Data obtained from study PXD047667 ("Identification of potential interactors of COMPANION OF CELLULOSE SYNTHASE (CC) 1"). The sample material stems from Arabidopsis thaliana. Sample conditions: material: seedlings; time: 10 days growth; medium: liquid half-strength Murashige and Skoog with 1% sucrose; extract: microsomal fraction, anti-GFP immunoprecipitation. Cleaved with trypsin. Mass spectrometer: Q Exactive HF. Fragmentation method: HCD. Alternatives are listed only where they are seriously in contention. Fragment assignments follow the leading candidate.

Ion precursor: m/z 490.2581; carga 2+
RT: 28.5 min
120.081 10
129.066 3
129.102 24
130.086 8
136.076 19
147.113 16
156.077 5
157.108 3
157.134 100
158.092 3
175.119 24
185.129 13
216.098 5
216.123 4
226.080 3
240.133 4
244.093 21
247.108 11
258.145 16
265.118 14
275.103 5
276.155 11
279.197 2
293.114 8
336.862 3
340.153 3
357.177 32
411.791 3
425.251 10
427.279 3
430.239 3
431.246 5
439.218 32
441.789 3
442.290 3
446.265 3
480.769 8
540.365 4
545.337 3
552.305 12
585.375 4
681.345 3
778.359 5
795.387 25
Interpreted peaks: {"147.11": "y1 +K", "276.16": "y2 +E", "439.22": "y3 +Y", "552.31": "y4 +I", "681.35": "y5 +E", "795.39": "y6 +N", "185.13": "b2 +AI", "129.10": "y1-H2O", "130.09": "y1-NH3", "258.15": "y2-H2O", "778.36": "y6-NH3", "157.13": "a2", "216.10": "int NE-CO", "226.08": "int NE-H2O", "244.09": "int NE", "265.12": "int YE-CO", "275.10": "int YE-H2O", "293.11": "int YE", "357.18": "int INE", "136.08": "imm(Y)"}
Leading candidate: AINEIYEK, 99%
Molecular formula: C44H70N10O15
Precursor error: -0.6 ppm
Explained intensity: 75%
Precursor neutral mass: 978.502 Da
Termini: one end was not made by the enzyme
Stretches of unproven order: A1-I2